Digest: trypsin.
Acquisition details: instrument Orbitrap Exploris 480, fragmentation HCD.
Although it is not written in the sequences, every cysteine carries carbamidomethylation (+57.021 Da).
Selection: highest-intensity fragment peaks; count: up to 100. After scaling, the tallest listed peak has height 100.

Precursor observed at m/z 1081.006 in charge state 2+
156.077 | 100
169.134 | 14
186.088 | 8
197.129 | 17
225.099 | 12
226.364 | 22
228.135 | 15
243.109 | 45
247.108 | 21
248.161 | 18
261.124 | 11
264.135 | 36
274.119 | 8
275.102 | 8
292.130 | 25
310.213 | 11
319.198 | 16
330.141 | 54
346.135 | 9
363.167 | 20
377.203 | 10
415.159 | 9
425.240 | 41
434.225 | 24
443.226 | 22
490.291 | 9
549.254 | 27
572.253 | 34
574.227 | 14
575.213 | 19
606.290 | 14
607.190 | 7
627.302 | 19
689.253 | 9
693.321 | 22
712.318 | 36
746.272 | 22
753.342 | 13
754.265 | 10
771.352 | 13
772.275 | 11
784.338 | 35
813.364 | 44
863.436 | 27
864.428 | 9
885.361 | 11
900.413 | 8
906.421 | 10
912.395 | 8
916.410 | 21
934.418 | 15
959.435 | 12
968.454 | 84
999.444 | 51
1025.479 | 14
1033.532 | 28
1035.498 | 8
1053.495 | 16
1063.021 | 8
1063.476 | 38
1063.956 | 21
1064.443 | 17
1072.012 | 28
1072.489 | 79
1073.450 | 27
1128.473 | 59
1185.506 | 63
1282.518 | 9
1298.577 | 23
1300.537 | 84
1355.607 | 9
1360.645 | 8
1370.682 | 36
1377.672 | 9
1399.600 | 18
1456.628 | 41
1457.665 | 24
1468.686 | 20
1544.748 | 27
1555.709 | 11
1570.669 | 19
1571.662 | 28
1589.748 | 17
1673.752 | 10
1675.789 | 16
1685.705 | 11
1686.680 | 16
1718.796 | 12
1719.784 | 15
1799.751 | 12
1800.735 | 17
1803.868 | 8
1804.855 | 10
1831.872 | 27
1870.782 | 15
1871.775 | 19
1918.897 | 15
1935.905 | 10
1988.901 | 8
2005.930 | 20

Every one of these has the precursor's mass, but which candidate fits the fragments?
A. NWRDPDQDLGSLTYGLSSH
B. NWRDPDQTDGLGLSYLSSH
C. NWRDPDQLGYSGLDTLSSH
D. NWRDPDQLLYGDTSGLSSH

Answer: B
Count the b and y ions that match: 13 for A, 23 for B, 14 for C and 14 for D.

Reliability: near certain
Marked peaks: [(156.077, "y1"), (225.099, "y2-H2O"), (228.135, "GLG internal"), (243.109, "y2"), (330.141, "y3"), (443.226, "y4"), (572.253, "b4"), (606.290, "y5"), (693.321, "y6"), (784.338, "b6"), (863.436, "y8"), (912.395, "b7"), (1033.532, "y10"), (1072.489, "precursor-NH3^2"), (1128.473, "b9"), (1185.506, "b10"), (1298.577, "b11"), (1355.607, "b12"), (1360.645, "y13-NH3"), (1377.672, "y13"), (1468.686, "b13"), (1555.709, "b14"), (1589.748, "y15"), (1718.796, "b15"), (1803.868, "a16"), (1831.872, "b16"), (1918.897, "b17"), (1988.901, "b18-NH3"), (2005.930, "b18")]